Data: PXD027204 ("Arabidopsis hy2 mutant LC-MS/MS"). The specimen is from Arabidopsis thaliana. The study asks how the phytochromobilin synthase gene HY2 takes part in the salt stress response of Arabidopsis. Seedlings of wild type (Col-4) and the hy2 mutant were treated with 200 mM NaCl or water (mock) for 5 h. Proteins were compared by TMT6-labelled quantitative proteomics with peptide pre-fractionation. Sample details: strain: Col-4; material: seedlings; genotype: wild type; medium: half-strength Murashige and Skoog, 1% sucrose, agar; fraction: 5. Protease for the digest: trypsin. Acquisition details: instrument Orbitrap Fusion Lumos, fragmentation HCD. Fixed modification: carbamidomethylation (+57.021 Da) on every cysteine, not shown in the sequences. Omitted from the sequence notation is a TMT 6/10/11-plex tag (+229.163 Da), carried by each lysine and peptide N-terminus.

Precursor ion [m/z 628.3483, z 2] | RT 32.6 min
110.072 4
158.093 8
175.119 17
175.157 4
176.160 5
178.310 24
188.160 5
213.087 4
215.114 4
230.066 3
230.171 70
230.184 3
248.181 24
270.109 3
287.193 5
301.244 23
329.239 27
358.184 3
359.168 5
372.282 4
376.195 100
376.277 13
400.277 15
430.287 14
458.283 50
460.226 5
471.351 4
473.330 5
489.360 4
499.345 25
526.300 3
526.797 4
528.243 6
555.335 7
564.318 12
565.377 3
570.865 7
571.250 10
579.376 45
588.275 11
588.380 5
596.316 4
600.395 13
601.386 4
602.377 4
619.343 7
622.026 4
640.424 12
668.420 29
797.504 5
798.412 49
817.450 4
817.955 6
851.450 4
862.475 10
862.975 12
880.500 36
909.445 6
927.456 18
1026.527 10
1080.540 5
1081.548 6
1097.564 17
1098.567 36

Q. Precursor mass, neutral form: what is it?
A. Neutral mass = 2 × (m/z − 1.00728) = 1254.682 Da.

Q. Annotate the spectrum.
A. y1+ = 175.119 | y4+ = 376.195 | y6+ = 588.275 | y8+ = 798.412 | y9+ = 927.456 | b1+ = 329.239 | b2+ = 458.283 | b3+ = 555.335 | b4+ = 668.420 | b6+ = 880.500 | y1-NH3+ = 158.093 | y2-NH3+ = 215.114 | y4-H2O+ = 358.184 | y4-NH3+ = 359.168 | y6-NH3+ = 571.250 | y9-H2O+ = 909.445 | a1+ = 301.244 | a2+ = 430.287 | a4+ = 640.424 | p-H2O++ = 619.343 | int(PD) = 213.087 | int(PDG) = 270.109 | tag ion = 230.171

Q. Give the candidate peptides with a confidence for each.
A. VEPLPDGSGR
Match confidence: 99%
Close rivals: none

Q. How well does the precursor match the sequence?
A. m/z (calc) = 628.3458; error = +3.9 ppm.